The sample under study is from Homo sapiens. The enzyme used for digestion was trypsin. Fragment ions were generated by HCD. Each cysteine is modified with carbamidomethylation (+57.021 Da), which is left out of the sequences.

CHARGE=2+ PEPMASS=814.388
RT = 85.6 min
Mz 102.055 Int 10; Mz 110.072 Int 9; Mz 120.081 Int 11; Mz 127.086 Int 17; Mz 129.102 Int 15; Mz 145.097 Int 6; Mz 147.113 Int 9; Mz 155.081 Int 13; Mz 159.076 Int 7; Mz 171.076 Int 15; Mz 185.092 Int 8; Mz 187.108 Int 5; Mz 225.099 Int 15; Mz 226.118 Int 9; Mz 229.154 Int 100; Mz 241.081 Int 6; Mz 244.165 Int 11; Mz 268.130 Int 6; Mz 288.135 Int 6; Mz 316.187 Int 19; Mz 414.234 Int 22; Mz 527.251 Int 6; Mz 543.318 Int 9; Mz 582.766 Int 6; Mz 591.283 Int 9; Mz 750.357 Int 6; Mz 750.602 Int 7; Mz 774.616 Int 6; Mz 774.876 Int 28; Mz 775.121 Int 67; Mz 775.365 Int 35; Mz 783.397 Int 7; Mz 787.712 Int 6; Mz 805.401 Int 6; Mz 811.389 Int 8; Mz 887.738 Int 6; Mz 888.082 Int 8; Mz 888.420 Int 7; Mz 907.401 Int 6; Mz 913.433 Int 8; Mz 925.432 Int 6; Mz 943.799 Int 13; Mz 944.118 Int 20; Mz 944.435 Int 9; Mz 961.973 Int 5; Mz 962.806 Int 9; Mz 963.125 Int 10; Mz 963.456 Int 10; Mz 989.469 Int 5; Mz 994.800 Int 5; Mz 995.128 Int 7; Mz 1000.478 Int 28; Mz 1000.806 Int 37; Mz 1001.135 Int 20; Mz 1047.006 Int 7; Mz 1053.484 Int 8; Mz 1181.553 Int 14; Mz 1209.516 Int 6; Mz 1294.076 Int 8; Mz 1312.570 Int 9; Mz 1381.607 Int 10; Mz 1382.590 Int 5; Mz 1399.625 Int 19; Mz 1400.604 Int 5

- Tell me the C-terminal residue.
  Leucine or isoleucine, written L/I.

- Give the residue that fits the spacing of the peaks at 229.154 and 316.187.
  Measured gap 87.033 versus residue mass 87.032: a match to serine (S).

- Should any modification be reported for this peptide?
  No reportable modification.

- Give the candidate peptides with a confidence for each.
  SHPSLSTTNQQMSPI
Reliability: 99%

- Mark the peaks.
  229.154 is y2, 316.187 is y3, 225.099 is b2, 811.389 is b8, 925.432 is b9, 1053.484 is b10, 527.251 is b10 2+, 1181.553 is b11, 591.283 is b11 2+, 1312.570 is b12, 1399.625 is b13, 582.766 is b11-NH3 2+, 1381.607 is b13-H2O, 1382.590 is b13-NH3, 783.397 is a8, 110.072 is H immonium

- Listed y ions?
  y2 and y3.

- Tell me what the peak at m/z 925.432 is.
  Peak m/z 925.432 -> b9: the first 9 residues (SHPSLSTTN), charge 1+.

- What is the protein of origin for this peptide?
  Plakophilin-4 (PKP4, Q99569), residues 1025 to 1039.

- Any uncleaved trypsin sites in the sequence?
  It has none.